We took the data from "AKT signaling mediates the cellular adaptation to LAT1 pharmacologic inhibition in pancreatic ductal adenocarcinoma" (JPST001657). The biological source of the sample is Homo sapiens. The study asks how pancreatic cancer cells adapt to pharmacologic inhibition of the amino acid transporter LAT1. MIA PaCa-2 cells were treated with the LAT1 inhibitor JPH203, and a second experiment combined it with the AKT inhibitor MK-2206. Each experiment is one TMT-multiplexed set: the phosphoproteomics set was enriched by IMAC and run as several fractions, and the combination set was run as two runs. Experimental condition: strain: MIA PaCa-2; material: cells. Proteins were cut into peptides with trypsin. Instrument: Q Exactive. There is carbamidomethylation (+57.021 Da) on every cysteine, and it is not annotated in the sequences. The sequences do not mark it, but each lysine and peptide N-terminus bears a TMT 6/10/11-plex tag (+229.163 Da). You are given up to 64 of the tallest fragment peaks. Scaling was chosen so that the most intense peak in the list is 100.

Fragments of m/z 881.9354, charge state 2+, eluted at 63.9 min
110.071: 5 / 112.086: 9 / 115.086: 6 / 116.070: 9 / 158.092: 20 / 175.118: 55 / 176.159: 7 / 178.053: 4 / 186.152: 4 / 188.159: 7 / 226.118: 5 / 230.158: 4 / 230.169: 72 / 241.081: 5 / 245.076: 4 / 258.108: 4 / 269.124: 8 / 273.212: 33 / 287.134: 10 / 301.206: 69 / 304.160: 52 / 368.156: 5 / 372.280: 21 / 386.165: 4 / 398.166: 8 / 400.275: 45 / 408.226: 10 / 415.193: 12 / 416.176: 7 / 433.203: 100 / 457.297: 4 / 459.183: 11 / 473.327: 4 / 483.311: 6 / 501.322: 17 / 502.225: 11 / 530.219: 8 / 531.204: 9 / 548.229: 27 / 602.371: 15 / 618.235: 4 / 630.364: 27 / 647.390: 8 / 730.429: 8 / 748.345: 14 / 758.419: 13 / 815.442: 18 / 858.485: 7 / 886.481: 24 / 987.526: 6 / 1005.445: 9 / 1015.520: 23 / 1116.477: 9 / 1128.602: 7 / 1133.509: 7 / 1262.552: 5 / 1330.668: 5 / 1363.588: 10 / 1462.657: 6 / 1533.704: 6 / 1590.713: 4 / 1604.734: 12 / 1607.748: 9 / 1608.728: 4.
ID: AVTEQGAELSN[+0.9840]EER - firm
Modifications: deamidation on N11
Chemical formula: C69[13C]4H120N19[15N]O30
Calculated monoisotopic mass: 1761.8584 Da
Precursor mass error: -1.2 ppm
Matched intensity: 84%
Cleavages seen: 13 of 13
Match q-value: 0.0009
Protein: 14-3-3 protein theta (YWHAQ, P27348)
Protein positions: 28-41
Precursor neutral mass: 1761.856 Da
Peak labels:
y3	433.203
intact tag	230.169
b1	301.206
y1	175.118
y2	304.160
b2	400.275
a1	273.212
b4	630.364
y4	548.229
b7	886.481
b8	1015.520
a2	372.280
y1-NH3	158.092
b6	815.442
b3	501.322
a4	602.371
y6	748.345
b5	758.419
y3-H2O	415.193
y12	1363.588
y2-NH3	287.134
y9	1005.445
y4-NH3	531.204
y10-NH3	1116.477
imm R-NH3	112.086
a5	730.429
y4-H2O	530.219
y10	1133.509
y3-NH3	416.176
a7	858.485
b9	1128.602
b3-H2O	483.311
y13	1462.657
a8	987.526
b11	1330.668
y11	1262.552
a3	473.327
int N[+0.9840]E	245.076
int EQGA	386.165
y5-NH3	618.235
int EQ	258.108